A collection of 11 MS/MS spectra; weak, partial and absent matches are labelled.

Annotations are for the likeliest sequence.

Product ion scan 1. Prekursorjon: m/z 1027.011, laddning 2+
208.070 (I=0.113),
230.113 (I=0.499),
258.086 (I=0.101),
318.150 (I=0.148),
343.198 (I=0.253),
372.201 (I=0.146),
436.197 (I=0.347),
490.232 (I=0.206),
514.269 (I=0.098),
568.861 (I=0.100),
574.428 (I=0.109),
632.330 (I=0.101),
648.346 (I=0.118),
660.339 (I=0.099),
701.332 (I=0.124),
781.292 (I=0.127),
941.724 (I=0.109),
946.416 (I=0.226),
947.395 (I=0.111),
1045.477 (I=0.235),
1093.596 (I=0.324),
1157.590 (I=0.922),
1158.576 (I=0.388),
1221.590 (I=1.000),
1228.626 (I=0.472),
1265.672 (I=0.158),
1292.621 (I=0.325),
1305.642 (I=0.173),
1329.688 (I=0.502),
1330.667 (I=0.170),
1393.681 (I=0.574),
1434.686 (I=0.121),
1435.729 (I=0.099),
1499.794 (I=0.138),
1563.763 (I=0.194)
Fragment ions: 1221.590 [y11], 1292.621 [y12 +A], 1393.681 [y13 +T], 1563.763 [y15 +GL], 230.113 [b2 +TQ], 343.198 [b3 +L], 490.232 [b4 +M[+15.9949]], 660.339 [b6 +GL]
Possible identities:
1. TQLM[+15.9949]GLTAPEM[+31.9898]TVLVGGMR | 25%
2. TQLM[+15.9949]GLTAPEMTVLVGGM[+31.9898]R | 10%
Too few site-determining ions to place the modification firmly.
Neutral mass: 2052.007 Da

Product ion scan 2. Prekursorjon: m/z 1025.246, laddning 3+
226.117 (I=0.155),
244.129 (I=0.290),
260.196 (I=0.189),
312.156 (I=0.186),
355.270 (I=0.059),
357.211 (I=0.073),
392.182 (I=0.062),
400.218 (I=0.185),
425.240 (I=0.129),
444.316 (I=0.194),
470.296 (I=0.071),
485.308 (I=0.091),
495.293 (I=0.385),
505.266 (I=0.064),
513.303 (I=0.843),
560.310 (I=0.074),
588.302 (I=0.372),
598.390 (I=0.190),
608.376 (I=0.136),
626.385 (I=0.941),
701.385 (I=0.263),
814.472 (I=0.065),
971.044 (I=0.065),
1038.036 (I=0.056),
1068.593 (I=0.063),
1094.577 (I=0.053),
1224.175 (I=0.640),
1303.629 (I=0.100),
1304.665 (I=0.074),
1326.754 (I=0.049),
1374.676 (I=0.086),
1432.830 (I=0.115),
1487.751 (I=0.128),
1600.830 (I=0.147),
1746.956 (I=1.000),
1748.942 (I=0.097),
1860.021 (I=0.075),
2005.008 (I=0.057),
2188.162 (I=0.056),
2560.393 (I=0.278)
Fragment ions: 260.196 [y2 +IK], 444.316 [y4 +AI], 1432.830 [y13], 1746.956 [y16 +PGC[+57.0215]], 1860.021 [y17 +I], 1068.593 [y19++ +LY], 1224.175 [y22++ +PVD], 2560.393 [y23 +I], 400.218 [b4], 513.303 [b5 +L], 626.385 [b6 +I], 1326.754 [b12], 355.270 [y3-H2O], 495.293 [b5-H2O], 608.376 [b6-H2O], 244.129 [a3], 485.308 [a5], 598.390 [a6], 312.156 [internal PVD], 357.211 [internal DKL], 392.182 [internal DLY], 425.240 [internal IPVD], 470.296 [internal DKLI], 505.266 [internal DLYI], 588.302 [internal PVDLY], 701.385 [internal PVDLYI]
Possible identities:
1. GVDKLIPVDLYIPGC[+57.0215]PPRPEAIIDAIIK at M+1 | 90%
Mods: carbamidomethylation on C15 | From protein: NAD(P)H-quinone oxidoreductase subunit K (ndhK, B1XMK4) | Neutral mass: 3072.716 Da (M+1 peak)

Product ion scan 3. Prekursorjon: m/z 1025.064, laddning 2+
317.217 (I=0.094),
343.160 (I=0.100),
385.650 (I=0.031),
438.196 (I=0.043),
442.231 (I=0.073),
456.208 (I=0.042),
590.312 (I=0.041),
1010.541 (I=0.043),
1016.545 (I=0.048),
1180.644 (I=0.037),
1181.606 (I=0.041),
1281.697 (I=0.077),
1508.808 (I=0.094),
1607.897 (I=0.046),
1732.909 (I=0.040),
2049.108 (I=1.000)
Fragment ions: 317.217 [y3 +GLK], 1010.541 [y10], 1180.644 [y12 +GI], 1281.697 [y13 +T], 1508.808 [y15 +NL], 1607.897 [y16 +V], 442.231 [b5], 1732.909 [b18], 1016.545 [precursor-NH3++], 2049.108 [precursor], 343.160 [internal VDGA]
Possible identities:
1. VVDGAVNLTGIATLLSGEGLK with a sodium ion in place of a proton (+21.982 Da) (unlocalised) | 40%
Neutral mass: 2048.113 Da

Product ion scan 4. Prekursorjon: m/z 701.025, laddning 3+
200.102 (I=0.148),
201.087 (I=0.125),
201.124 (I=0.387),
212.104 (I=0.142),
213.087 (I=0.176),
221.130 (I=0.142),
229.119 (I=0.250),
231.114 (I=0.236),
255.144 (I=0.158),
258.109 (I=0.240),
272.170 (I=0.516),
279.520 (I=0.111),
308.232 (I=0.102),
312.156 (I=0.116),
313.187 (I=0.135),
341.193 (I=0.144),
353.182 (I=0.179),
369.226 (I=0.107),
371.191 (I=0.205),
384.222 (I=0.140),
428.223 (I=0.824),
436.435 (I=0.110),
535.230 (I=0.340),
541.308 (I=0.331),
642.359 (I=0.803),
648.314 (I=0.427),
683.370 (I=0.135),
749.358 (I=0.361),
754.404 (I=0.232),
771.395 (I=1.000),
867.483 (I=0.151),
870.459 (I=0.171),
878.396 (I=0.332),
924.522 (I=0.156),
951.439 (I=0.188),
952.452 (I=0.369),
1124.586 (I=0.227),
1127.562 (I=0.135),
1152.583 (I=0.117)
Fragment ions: 535.230 [y4], 648.314 [y5 +I], 749.358 [y6 +T], 878.396 [y7 +E], 384.222 [b4], 754.404 [b7 +LQE], 867.483 [b8 +L], 1124.586 [b11 +GAE], 258.109 [internal GAE], 313.187 [internal IAQ], 353.182 [internal LQE-H2O], 371.191 [internal LQE]
Possible identities:
1. AIAQLQELGAEVETISC[+57.0215]P[+15.9949]R | 50%
Neutral mass: 2100.053 Da

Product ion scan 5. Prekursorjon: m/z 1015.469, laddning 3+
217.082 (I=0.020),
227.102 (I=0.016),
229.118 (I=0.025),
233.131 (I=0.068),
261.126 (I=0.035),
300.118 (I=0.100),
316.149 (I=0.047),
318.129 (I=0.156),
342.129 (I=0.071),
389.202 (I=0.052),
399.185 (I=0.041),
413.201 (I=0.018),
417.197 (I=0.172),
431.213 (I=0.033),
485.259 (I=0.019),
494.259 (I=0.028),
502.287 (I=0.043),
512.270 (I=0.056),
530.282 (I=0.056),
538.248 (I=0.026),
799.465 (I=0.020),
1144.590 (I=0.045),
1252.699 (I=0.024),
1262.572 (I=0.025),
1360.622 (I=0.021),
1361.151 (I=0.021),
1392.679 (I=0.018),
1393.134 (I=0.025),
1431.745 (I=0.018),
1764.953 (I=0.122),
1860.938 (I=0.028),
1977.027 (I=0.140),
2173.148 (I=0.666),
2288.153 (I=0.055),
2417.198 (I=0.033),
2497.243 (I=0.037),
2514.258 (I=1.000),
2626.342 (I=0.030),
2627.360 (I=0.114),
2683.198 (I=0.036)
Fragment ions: none made
Possible identities: no confident match
Neutral mass: 3043.385 Da

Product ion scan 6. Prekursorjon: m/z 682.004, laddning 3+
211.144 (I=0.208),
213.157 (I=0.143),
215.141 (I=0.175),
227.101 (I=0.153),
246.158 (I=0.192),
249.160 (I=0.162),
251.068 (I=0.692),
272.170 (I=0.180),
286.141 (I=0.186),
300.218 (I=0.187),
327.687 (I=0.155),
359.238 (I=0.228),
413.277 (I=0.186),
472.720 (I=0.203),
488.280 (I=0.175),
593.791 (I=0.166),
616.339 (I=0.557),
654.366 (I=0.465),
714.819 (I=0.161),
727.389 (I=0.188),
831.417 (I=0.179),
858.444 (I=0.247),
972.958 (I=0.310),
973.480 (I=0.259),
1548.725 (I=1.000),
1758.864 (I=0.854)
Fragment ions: 246.158 [y2 +AR], 359.238 [y3 +L], 488.280 [y4 +E], 616.339 [y6 +GA], 858.444 [y8 +NQ], 1548.725 [y14], 831.417 [y15++ +I], 1758.864 [y16 +P], 972.958 [y18++ +GE], 286.141 [b3 +VGE], 211.144 [internal PI], 227.101 [internal EP]
Possible identities:
1. VGEPIPLAELENQGAELAR and a calcium ion in place of two protons (+37.947 Da), position not fixed by the fragments | 90%
From protein: Photosystem I assembly protein Ycf4 (ycf4, O68611) | Neutral mass: 2042.990 Da

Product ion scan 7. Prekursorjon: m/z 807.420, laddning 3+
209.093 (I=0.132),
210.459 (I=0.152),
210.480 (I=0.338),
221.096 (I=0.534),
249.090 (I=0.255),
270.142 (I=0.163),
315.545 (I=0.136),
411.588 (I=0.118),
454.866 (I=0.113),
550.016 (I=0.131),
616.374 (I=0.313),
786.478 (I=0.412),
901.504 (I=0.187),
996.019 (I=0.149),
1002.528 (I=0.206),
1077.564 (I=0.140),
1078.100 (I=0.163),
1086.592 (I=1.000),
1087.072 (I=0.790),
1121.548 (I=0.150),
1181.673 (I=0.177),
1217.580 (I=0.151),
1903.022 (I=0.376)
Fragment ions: 616.374 [y6], 786.478 [y8 +GI], 901.504 [y9 +D], 1903.022 [y18], 1002.528 [y19++ +T], 1086.592 [y21++ +PA], 249.090 [b2 +M[+15.9949]T], 1181.673 [b11], 1077.564 [y21-H2O++], 221.096 [a2], 270.142 [internal TPA]
Possible identities:
1. M[+15.9949]TPATPLNLLISNDDGISALGIR plus a sodium ion in place of a proton (+21.982 Da), site not determined | 40%
Neutral mass: 2419.238 Da

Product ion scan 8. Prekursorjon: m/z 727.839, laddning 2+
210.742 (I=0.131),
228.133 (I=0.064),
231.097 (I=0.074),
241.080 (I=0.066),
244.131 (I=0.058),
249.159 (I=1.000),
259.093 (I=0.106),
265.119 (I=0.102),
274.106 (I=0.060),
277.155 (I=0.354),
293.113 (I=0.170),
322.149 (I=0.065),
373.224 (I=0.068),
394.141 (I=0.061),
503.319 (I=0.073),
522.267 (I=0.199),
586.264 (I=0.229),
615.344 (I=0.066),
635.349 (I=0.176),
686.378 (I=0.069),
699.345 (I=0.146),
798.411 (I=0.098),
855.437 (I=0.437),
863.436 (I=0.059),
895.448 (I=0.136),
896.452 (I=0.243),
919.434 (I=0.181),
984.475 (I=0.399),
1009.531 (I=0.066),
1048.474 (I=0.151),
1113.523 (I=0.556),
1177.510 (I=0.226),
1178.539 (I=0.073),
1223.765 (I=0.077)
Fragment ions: 322.149 [y2 +M[+15.9949]R], 586.264 [y4 +TY], 699.345 [y5 +I], 919.434 [y7 +GY], 1048.474 [y8 +E], 1177.510 [y9 +E], 277.155 [b2 +LY], 522.267 [y4-CH4SO], 635.349 [y5-CH4SO], 798.411 [y6-CH4SO], 855.437 [y7-CH4SO], 984.475 [y8-CH4SO], 1113.523 [y9-CH4SO], 249.159 [a2]
Possible identities:
1. LYEEGYITYM[+15.9949]R at M+1 | 99%
Mods: oxidation on M10 | From protein: DNA topoisomerase 1 (topA, A0ABT6F0C2) | Neutral mass: 1453.663 Da (M+1 peak)

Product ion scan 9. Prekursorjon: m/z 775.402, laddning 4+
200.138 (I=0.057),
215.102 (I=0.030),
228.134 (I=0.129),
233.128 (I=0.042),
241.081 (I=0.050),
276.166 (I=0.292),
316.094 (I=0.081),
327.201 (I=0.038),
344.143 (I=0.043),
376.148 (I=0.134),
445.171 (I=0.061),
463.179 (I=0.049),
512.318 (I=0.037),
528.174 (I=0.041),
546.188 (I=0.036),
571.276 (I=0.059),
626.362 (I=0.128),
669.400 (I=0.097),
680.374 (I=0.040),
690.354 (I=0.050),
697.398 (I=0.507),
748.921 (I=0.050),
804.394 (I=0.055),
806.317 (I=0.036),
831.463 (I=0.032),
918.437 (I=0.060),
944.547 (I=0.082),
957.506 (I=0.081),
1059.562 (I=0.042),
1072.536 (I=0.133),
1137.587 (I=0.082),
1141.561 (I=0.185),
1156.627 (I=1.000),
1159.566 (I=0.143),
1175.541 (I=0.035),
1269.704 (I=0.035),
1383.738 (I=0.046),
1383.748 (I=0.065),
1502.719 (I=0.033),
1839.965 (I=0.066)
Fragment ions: 831.463 [y7], 944.547 [y8 +L], 1059.562 [y9 +D], 1156.627 [y10 +P], 1269.704 [y11 +I], 1383.748 [y12 +N], 748.921 [y13++ +L], 1839.965 [y16 +EDV], 512.318 [b4], 626.362 [b5 +N], 697.398 [b6 +A], 957.506 [b8 +PY], 1072.536 [b9 +D], 1159.566 [b10 +S], 1502.719 [b13 +VED], 680.374 [b6-NH3], 1141.561 [b10-H2O], 571.276 [b10-H2O++], 669.400 [a6], 200.138 [internal LN-CO], 215.102 [internal DV], 228.134 [internal LN], 327.201 [internal VLN], 344.143 [internal VED], 376.148 [internal PYD], 463.179 [internal PYDS]
Possible identities:
1. RIIENAPYDSVEDVLNIPDLSEKQLAR at M+1 | 90%
Mods: none | From protein: Photosystem II extrinsic protein U (psbU, P74765) | Neutral mass: 3097.579 Da (M+1 peak)

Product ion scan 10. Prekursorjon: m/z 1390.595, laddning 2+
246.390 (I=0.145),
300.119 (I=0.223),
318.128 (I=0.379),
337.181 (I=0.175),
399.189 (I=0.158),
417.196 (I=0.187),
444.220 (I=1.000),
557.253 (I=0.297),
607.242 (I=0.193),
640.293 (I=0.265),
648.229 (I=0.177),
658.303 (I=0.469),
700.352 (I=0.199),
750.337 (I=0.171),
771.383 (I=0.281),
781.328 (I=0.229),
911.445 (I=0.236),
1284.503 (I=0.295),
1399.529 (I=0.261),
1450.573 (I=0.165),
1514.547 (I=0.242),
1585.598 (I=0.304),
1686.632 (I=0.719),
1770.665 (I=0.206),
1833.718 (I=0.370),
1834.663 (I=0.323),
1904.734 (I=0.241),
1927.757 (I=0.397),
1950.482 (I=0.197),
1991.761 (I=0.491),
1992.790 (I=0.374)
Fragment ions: 444.220 [y4], 607.242 [y5 +M[+31.9898]], 1284.503 [y12], 1399.529 [y13 +D], 1514.547 [y14 +D], 1585.598 [y15 +A], 1686.632 [y16 +T], 1833.718 [y17 +F], 1904.734 [y18 +A], 1991.761 [y19 +S], 318.128 [b3 +TTD], 417.196 [b4 +V], 300.119 [b3-H2O], 399.189 [b4-H2O], 557.253 [b6-H2O], 658.303 [b7-H2O], 771.383 [b8-H2O]
Possible identities:
1. TTDVTGTISAFTADDGSSAEM[+15.9949]VM[+31.9898]PGDR | 40%
Neutral mass: 2779.175 Da

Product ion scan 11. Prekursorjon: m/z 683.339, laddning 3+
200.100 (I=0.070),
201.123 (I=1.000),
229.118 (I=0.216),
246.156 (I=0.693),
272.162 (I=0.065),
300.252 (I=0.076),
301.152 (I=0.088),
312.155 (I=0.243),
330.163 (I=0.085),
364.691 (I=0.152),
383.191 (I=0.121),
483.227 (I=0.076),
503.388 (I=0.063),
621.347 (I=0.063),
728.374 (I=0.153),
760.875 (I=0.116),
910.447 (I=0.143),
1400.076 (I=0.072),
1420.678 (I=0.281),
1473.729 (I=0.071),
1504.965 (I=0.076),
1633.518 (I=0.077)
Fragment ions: 246.156 [y2 +AR], 728.374 [y6], 364.691 [y6++], 1420.678 [y12], 910.447 [y16++], 229.118 [b2 +DI], 330.163 [b3 +T], 312.155 [b3-H2O], 383.191 [b4-H2O], 201.123 [a2], 200.100 [internal AQ], 272.162 [internal VTA], 301.152 [internal TAQ], 483.227 [internal DPNR]
Possible identities:
1. DITAQVTAIEYDPNRN[+0.9840]AR | 80%
2. DITAQVTAIEYDPN[+0.9840]RNAR | 10%
Too few site-determining ions to place the modification firmly.
From protein: Large ribosomal subunit protein uL2 (rplB, B1XJT6) | Neutral mass: 2046.995 Da

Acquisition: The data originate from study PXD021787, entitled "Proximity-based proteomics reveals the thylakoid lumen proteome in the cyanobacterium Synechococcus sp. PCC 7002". Organisms in this study: Synechococcus sp. and Picosynechococcus sp. PCC 7002. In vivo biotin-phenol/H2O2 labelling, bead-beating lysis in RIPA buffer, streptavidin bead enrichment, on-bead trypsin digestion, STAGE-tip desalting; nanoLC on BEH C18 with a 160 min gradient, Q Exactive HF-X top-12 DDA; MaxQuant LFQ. The peptides result from digestion with trypsin. MS/MS acquired on Q Exactive HF-X. The software merged each recognised isotope cluster into one peak at charge 1.